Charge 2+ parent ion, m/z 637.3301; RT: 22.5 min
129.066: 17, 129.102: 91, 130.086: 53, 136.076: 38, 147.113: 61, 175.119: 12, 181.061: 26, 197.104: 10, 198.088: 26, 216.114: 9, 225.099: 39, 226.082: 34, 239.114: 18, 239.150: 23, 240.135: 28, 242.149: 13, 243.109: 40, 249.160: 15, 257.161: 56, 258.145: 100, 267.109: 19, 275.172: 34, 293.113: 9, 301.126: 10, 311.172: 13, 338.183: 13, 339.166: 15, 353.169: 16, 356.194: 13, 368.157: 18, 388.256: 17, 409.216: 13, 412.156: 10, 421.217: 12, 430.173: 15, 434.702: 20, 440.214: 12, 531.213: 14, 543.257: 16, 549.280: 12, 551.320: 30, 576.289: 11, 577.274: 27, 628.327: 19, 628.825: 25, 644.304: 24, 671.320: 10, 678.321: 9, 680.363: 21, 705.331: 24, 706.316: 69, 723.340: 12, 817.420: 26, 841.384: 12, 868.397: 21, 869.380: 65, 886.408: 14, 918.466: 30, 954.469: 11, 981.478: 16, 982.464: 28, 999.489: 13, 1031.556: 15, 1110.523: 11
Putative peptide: QNLTHEYIQK (almost certain, 99%)
Modified residues: none; Calculated mass: 1272.6463 Da; Explained intensity: 81%; Order taken from the database: Q1-N2
Peak annotations:
129.066: 17 ?, 129.102: 91 y1-H2O, 130.086: 53 y1-NH3, 136.076: 38 imm. Y, 147.113: 61 y1, 175.119: 12 ?, 181.061: 26 ?, 197.104: 10 ?, 198.088: 26 ?, 216.114: 9 ?, 225.099: 39 b2-H2O, 226.082: 34 b2-NH3, 239.114: 18 int(TH), 239.150: 23 ?, 240.135: 28 ?, 242.149: 13 int(IQ), 243.109: 40 b2, 249.160: 15 ?, 257.161: 56 y2-H2O, 258.145: 100 y2-NH3, 267.109: 19 int(HE), 275.172: 34 y2, 293.113: 9 int(EY), 301.126: 10 ?, 311.172: 13 ?, 338.183: 13 b3-H2O, 339.166: 15 b3-NH3, 353.169: 16 b6-H2O++, 356.194: 13 b3, 368.157: 18 int(THE), 388.256: 17 y3, 409.216: 13 y6++, 412.156: 10 ?, 421.217: 12 ?, 430.173: 15 int(HEY), 434.702: 20 b7-H2O++, 440.214: 12 b4-NH3, 531.213: 14 ?, 543.257: 16 int(HEYI), 549.280: 12 ?, 551.320: 30 y4, 576.289: 11 b5-H2O, 577.274: 27 b5-NH3, 628.327: 19 p-H2O++, 628.825: 25 p-H2O++ isotope, 644.304: 24 ?, 671.320: 10 ?, 678.321: 9 ?, 680.363: 21 y5, 705.331: 24 b6-H2O, 706.316: 69 b6-NH3, 723.340: 12 b6, 817.420: 26 y6, 841.384: 12 ?, 868.397: 21 b7-H2O, 869.380: 65 b7-NH3, 886.408: 14 b7, 918.466: 30 y7, 954.469: 11 ?, 981.478: 16 b8-H2O, 982.464: 28 b8-NH3, 999.489: 13 b8, 1031.556: 15 y8, 1110.523: 11 b9-NH3

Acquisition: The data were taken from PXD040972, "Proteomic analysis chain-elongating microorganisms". A chain-elongating enrichment culture dominated by Clostridium kluyveri was grown in batch bioreactors with ethanol as the only substrate (or with added acetate or butyrate) to test whether the catabolic stoichiometry shifts, for example to direct ethanol-to-hexanoate conversion. Whole-cell shotgun proteomics compared biomass from the inoculum with samples taken at the start of later metabolic phases of the ethanol-only batch, each injected in technical replicate. Sample conditions: organism: Clostridium kluyveri-dominated enrichment culture; material: cell pellet; medium: mineral medium. Digestion of the proteins employed trypsin. Acquisition details: instrument Q Exactive, fragmentation HCD.